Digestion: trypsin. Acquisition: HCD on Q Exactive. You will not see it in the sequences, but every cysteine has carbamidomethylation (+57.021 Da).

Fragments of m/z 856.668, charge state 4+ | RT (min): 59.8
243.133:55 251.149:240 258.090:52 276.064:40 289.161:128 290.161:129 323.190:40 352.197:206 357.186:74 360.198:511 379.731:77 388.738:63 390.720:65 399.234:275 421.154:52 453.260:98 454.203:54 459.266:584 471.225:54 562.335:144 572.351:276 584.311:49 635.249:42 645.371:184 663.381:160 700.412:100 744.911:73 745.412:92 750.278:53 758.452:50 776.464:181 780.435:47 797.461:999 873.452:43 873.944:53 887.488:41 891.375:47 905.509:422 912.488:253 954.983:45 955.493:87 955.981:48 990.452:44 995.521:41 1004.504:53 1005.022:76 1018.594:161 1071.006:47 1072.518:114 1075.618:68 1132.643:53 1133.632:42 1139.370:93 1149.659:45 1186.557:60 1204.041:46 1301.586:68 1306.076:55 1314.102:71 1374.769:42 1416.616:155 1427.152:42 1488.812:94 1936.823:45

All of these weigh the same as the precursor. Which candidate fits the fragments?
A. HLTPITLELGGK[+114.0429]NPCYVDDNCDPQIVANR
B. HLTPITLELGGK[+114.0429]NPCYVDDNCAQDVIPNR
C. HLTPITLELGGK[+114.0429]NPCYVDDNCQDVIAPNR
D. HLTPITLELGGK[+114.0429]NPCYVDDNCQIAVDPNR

HLTPITLELGGK[+114.0429]NPCYVDDNCDPQIVANR, option A. How many b and y ions does each candidate match? 29 for A, 23 for B, 23 for C and 23 for D.

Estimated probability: 99%
Identified fragments: y2 289.161; y3 360.198; y4 459.266; y5 572.351; y6 700.412; y7 797.461; y7^2 399.234; y8 912.488; y9 1072.518; y10 1186.557; y11 1301.586; y12 1416.616; b2 251.149; b3 352.197; b5 562.335; b6 663.381; b7 776.464; b7^2 388.738; b8 905.509; b8^2 453.260; b9 1018.594; b10 1075.618; b11 1132.643; b12 1374.769; b13 1488.812; b13^2 744.911; b15^2 873.452; b16^2 954.983; b22^2 1314.102; y7-NH3 780.435; y7-NH3^2 390.720; b6-H2O 645.371; b6-H2O^2 323.190; b7-H2O 758.452; b7-H2O^2 379.731; b17-H2O^2 995.521; internal LE 243.133; internal PC 258.090; internal CD 276.064; internal K[+114.0429]N 357.186; internal PCY 421.154; internal PCYVD 635.249; internal PCYVDD 750.278; b13^2 iso1 745.412; b16^2 iso1 955.493